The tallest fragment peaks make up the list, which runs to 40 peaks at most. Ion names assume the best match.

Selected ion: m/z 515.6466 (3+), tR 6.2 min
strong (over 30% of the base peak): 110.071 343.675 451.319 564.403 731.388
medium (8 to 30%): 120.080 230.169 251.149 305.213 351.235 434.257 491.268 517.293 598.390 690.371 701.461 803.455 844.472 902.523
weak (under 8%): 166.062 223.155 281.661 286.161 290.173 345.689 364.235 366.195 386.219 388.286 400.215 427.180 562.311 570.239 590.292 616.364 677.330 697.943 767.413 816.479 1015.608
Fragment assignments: y1 = 451.319 | y2 = 564.403 | y3 = 701.461 | y3 2+ = 351.235 | b2 = 517.293 | b3 = 616.364 | b4 = 731.388 | b5 = 844.472 | b6 2+ = 491.268 | a5 = 816.479 | internal-LH-CO = 223.155 | internal-LH = 251.149 | internal-LHL = 364.235 | Imm-H = 110.071 | tag ion = 305.213
Proposed peptide: (tmtpro)-PDVDLHLK(tmtpro), almost certain, 99%
Chemical formula: C58[13C]14H119N13[15N]4O19
Precursor error: -2.6 ppm
Explained intensity: 69%
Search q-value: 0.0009
Protein match: Neuroblast differentiation-associated protein AHNAK (AHNAK, Q09666)
Residues whose order the peaks leave open: P1-D2

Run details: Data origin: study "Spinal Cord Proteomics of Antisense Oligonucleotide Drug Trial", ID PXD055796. The origin of the sample is Homo sapiens. Recorded for this sample: run type: fraction series; material: spinal cord tissue; extract: high-pH reversed-phase peptide fraction; fraction: 87. Proteolysis was carried out with trypsin. Fragmentation: HCD; instrument: Orbitrap Astral.